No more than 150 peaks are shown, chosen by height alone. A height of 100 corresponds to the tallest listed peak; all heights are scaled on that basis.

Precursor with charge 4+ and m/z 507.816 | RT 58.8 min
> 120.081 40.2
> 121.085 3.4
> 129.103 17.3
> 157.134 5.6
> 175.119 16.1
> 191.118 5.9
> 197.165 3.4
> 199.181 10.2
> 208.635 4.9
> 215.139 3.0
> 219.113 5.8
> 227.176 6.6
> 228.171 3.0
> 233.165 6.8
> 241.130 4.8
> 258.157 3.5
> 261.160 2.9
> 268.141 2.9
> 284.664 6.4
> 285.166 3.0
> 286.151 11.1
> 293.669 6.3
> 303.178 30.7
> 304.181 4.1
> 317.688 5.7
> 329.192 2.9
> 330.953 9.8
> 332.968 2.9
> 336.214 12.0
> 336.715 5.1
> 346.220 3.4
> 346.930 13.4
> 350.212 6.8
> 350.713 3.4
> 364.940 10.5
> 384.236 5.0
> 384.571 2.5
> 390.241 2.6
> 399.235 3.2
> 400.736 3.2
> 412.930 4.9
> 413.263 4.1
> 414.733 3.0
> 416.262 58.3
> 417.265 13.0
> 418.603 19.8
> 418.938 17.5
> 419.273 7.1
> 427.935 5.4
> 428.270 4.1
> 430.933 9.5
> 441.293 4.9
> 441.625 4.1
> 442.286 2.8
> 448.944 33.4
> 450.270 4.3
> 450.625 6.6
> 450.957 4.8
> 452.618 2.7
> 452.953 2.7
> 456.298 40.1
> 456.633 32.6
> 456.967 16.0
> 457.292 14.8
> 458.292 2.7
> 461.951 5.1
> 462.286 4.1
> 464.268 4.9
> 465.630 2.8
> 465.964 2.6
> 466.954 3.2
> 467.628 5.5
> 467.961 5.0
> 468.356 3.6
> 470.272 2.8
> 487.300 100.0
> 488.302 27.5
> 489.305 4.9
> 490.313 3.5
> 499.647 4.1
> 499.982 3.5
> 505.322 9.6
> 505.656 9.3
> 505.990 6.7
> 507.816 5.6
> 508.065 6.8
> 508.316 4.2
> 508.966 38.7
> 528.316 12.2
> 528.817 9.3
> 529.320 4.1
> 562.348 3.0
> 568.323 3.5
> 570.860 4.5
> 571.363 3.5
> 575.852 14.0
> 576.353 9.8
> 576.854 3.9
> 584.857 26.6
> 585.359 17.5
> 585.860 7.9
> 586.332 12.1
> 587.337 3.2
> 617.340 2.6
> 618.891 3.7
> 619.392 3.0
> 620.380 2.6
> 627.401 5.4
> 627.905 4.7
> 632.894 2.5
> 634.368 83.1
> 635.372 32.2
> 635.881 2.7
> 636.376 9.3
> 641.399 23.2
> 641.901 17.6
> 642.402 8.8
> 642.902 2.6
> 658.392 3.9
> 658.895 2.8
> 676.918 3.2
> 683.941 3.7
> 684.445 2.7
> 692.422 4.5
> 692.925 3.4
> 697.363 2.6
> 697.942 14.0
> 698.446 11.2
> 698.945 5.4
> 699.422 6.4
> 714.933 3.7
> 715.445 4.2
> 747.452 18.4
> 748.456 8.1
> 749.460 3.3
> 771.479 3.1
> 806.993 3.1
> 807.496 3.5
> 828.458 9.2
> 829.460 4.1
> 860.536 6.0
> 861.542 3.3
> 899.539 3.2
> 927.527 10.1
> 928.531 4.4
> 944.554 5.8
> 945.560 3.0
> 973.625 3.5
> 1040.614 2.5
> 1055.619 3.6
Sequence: TRAKEIEVKLLLFAIQR (almost certain)
Monoisotopic mass: 2027.2255 Da; Matched intensity: 64%; From protein: Vacuolar protein sorting-associated protein 53 homolog (VPS53, Q5VIR6); Organism: Homo sapiens; Measured neutral mass: 2027.235 Da; Order not shown by the fragments: T1-R2
Fragment annotation:
* 175.12 = y1
* 303.18 = y2
* 416.26 = y3
* 208.64 = y3 2+
* 487.30 = y4
* 634.37 = y5
* 317.69 = y5 2+
* 747.45 = y6
* 860.54 = y7
* 973.63 = y8
* 258.16 = b2
* 329.19 = b3
* 457.29 = b4
* 586.33 = b5
* 293.67 = b5 2+
* 699.42 = b6
* 350.21 = b6 2+
* 828.46 = b7
* 414.73 = b7 2+
* 927.53 = b8
* 464.27 = b8 2+
* 1055.62 = b9
* 528.32 = b9 2+
* 584.86 = b10 2+
* 390.24 = b10 3+
* 641.40 = b11 2+
* 427.94 = b11 3+
* 697.94 = b12 2+
* 465.63 = b12 3+
* 771.48 = b13 2+
* 806.99 = b14 2+
* 285.17 = y2-H2O
* 286.15 = y2-NH3
* 399.24 = y3-NH3
* 470.27 = y4-NH3
* 617.34 = y5-NH3
* 241.13 = b2-NH3
* 568.32 = b5-H2O
* 284.66 = b5-H2O 2+
* 575.85 = b10-H2O 2+
* 899.54 = a8
* 507.82 = precursor 4+
* 191.12 = int(FA-CO)
* 199.18 = int(LL-CO)
* 219.11 = int(FA)
* 227.18 = int(LL)
* 228.17 = int(VK)
* 233.17 = int(LF-CO)
* 261.16 = int(LF)
* 468.36 = int(KLLL)
* 120.08 = immonium F
* 121.09 = immonium F 13C
* 304.18 = y2 13C
* 350.71 = b6 2+ 13C
* 417.27 = y3 13C
* 428.27 = b11 3+ 13C
* 458.29 = b4 13C
* 465.96 = b12 3+ 13C
* 488.30 = y4 13C
* 489.31 = y4 13C2
* 508.07 = precursor 4+ 13C
* 508.32 = precursor 4+ 13C2
* 528.82 = b9 2+ 13C
* 529.32 = b9 2+ 13C2
* 576.35 = b10-H2O 2+ 13C
* 576.85 = b10-H2O 2+ 13C2
* 585.36 = b10 2+ 13C
* 585.86 = b10 2+ 13C2
* 587.34 = b5 13C
* 635.37 = y5 13C
* 636.38 = y5 13C2
* 641.90 = b11 2+ 13C
* 642.40 = b11 2+ 13C2
* 642.90 = b11 2+ 13C3
* 698.45 = b12 2+ 13C
* 698.95 = b12 2+ 13C2
* 748.46 = y6 13C
* 749.46 = y6 13C2
* 807.50 = b14 2+ 13C
* 829.46 = b7 13C
* 861.54 = y7 13C
* 928.53 = b8 13C

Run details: The origin of the sample is Homo sapiens. Peptides were produced with trypsin as the protease. The method of fragmentation was HCD.